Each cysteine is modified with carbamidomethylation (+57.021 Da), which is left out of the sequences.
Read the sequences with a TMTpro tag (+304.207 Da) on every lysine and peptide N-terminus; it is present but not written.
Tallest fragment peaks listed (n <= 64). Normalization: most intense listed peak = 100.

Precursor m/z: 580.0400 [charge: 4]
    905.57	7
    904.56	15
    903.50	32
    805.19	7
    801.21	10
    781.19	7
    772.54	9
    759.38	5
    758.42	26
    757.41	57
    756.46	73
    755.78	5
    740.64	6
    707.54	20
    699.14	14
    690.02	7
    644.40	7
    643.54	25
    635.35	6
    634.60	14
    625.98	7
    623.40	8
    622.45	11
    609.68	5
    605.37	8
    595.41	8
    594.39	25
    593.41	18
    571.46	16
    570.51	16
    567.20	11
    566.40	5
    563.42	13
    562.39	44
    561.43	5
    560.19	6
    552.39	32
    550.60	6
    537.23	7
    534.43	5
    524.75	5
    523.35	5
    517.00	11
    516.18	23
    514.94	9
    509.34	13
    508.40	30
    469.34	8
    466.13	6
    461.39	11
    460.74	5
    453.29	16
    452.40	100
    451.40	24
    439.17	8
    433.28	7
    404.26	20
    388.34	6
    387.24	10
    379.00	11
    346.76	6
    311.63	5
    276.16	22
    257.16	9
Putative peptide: FAAYFQQGDM[+15.9949]ESNGK
Confidence in the match: high, 99%
Modified residues: oxidation on M10; Chemical formula: C90[13C]14H155N21[15N]4O32S; Theoretical neutral mass: 2316.1342 Da; Precursor mass error: -1.4 ppm; Intensity explained: 31%; From protein: Glucose-6-phosphate isomerase (GPI, P06744); Location: 348-362; Measured neutral mass: 2316.131 Da; Order not shown by the fragments: Y4-F5, Q7-S12
Marked peaks: y(1) (451.40), b(1) (452.40), b(1) isotope (453.29), y(2) (508.40), y(2) isotope (509.34), b(2) (523.35), a(3) (566.40), y(8)-H2O 2+ (570.51), b(3) (594.39), b(3) isotope (595.41), y(3)-NH3 (605.37), y(3) (622.45), y(9) 2+ (643.54), y(10) 2+ (707.54)

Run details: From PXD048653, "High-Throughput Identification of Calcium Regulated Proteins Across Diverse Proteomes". Origin (species): Homo sapiens. The digest was prepared with trypsin. Instrument and fragmentation method: Orbitrap Eclipse, CID. The fragment scans are low resolution (about ±0.5 m/z).